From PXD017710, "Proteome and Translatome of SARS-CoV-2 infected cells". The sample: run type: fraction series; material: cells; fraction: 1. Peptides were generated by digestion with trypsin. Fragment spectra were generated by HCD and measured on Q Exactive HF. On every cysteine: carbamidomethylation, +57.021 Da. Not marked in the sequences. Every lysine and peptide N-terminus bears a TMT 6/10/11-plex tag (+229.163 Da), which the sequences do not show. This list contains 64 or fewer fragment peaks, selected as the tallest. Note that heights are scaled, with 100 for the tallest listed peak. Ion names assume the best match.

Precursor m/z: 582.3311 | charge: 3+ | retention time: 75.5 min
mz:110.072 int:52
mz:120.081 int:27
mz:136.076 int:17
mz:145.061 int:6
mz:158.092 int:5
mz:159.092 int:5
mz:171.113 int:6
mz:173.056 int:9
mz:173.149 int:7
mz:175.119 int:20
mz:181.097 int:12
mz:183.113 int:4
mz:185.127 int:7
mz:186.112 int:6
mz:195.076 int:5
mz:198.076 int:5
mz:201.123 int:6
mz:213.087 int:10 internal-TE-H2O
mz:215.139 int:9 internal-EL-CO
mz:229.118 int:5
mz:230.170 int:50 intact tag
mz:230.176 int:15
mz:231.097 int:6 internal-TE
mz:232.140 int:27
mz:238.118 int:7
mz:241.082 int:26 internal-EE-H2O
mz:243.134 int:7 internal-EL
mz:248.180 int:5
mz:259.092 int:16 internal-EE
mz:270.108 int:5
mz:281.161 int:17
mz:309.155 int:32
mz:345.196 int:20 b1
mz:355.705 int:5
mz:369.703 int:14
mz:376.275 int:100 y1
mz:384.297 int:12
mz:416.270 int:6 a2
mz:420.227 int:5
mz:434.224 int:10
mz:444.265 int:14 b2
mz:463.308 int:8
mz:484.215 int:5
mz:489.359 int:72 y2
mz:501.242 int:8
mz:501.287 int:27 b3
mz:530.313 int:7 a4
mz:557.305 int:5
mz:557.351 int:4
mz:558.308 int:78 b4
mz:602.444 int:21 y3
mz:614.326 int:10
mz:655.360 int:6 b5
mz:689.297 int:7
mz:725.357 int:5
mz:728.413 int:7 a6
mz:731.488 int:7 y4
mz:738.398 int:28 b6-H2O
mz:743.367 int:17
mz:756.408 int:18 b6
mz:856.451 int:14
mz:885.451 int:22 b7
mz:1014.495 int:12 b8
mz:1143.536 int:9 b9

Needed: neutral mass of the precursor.
Take the m/z, subtract 1.00728, multiply what remains by 3, and you get 1743.971 Da.

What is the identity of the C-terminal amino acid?
Lysine, K.

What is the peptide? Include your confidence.
DVGGPTEEELLK (confidence 0.99)

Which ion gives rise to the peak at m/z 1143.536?
You are looking at b9 at m/z 1143.536, which corresponds to the first 9 residues (DVGGPTEEE), charge 1+.

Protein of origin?
BTB/POZ domain-containing protein KCTD3 (KCTD3, Q9Y597), residues 583 to 594.

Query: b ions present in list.
b1, b2, b3, b4, b5, b6, b7, b8 and b9.

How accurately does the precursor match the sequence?
Error in ppm: +3.1 (calculated m/z 582.3293).